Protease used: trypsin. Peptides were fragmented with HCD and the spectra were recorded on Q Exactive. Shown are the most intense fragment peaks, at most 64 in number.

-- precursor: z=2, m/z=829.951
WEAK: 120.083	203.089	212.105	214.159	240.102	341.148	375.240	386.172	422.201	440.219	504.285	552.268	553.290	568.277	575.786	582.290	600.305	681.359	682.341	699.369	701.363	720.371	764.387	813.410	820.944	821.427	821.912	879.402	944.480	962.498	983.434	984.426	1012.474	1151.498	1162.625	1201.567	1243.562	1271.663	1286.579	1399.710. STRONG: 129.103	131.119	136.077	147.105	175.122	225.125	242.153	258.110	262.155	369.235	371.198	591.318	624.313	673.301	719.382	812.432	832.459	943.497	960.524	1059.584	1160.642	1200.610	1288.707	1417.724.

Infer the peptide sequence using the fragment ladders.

The precursor, m/z 829.951 with charge state 2+, has neutral mass 1657.887 Da.

y ions read from the C-terminal end; the starting point is water plus a proton (19.018):
y1 175.122: +156.104 = R
y2 262.155: +87.033 = S
y3 375.240: +113.085 = L/I
y4 504.285: +129.045 = E
y5 591.318: +87.033 = S
y6 719.382: +128.064 = Q
y7 832.459: +113.077 = L/I
y8 960.524: +128.065 = Q
y9 1059.584: +99.060 = V
y10 1160.642: +101.058 = T
y11 1288.707: +128.065 = Q
Step from the last y ion to MH+: 370.19 = an unread stretch

With a proton (1.007) as the starting point, the b ladder from the N-terminus reads:
b2 242.153: +241.146 = a gap (could be L/I + Q, in either order)
b3 371.198: +129.045 = E
b5 600.305: +229.107 = a gap (could be Q + T, in either order)
b6 699.369: +99.064 = V

These singly charged ions give only part of the sequence: (241.146 Da)EQTVQLQSELSR. Any L could be I.

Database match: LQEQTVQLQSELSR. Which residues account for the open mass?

241.146: LQ, 241.143 by calculation
The peptide's calculated mass is 1657.864 Da.

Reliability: 0.99
Explained peaks: {"y1": 175.122, "a2": 214.159, "b2-NH3": 225.125, "internal QE-H2O": 240.102, "b2": 242.153, "internal QE": 258.110, "y2": 262.155, "b3": 371.198, "y3": 375.240, "internal QEQ": 386.172, "y4": 504.285, "b5-H2O": 582.290, "y5": 591.318, "b5": 600.305, "b6-H2O": 681.359, "b6": 699.369, "y6-H2O": 701.363, "y6": 719.382, "precursor-H2O(2+)": 820.944, "precursor-NH3(2+)": 821.427, "y7": 832.459, "y8-NH3": 943.497, "y8": 960.524, "y9": 1059.584, "y10": 1160.642, "y11-NH3": 1271.663, "y11": 1288.707}